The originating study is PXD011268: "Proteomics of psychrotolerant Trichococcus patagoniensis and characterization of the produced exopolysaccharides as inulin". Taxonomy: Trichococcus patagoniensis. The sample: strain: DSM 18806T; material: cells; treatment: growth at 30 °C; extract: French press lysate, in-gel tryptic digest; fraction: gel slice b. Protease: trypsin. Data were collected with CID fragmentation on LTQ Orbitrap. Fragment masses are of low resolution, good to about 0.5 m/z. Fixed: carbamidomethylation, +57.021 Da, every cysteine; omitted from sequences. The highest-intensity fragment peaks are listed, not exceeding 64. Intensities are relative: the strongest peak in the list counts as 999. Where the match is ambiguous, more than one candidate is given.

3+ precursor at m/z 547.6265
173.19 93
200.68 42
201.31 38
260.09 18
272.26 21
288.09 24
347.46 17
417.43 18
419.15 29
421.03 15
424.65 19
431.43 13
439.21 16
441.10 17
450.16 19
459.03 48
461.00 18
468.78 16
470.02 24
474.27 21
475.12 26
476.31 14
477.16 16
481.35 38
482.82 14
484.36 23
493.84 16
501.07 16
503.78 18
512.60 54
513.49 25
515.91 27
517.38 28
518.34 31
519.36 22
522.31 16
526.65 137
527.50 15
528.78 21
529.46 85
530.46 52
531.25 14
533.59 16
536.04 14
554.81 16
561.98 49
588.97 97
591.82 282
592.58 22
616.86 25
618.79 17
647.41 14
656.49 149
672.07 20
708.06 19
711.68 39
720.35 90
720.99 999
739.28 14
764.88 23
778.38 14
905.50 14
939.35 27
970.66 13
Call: SLEEPVRQIAENAGK
Est. probability: 99%
PTMs: none | Precursor error: +2.9 ppm | Share of listed intensity explained: 58% | Measured neutral mass: 1639.858 Da | Order taken from the database: S1-L2, P5-Q8, A10-K15
Assigned peaks:
173.19 93 a2
200.68 42 n/a
201.31 38 n/a
260.09 18 n/a
272.26 21 n/a
288.09 24 n/a
347.46 17 n/a
417.43 18 n/a
419.15 29 n/a
421.03 15 n/a
424.65 19 n/a
431.43 13 n/a
439.21 16 n/a
441.10 17 n/a
450.16 19 n/a
459.03 48 b4
461.00 18 n/a
468.78 16 n/a
470.02 24 b8++
474.27 21 n/a
475.12 26 n/a
476.31 14 n/a
477.16 16 n/a
481.35 38 n/a
482.82 14 n/a
484.36 23 n/a
493.84 16 n/a
501.07 16 n/a
503.78 18 n/a
512.60 54 n/a
513.49 25 n/a
515.91 27 n/a
517.38 28 n/a
518.34 31 n/a
519.36 22 n/a
522.31 16 n/a
526.65 137 b9++
527.50 15 n/a
528.78 21 n/a
529.46 85 n/a
530.46 52 n/a
531.25 14 n/a
533.59 16 n/a
536.04 14 n/a
554.81 16 n/a
561.98 49 n/a
588.97 97 y6
591.82 282 y11++
592.58 22 n/a
616.86 25 n/a
618.79 17 n/a
647.41 14 n/a
656.49 149 y12++
672.07 20 n/a
708.06 19 n/a
711.68 39 n/a
720.35 90 n/a
720.99 999 y13++
739.28 14 n/a
764.88 23 n/a
778.38 14 n/a
905.50 14 n/a
939.35 27 b8
970.66 13 n/a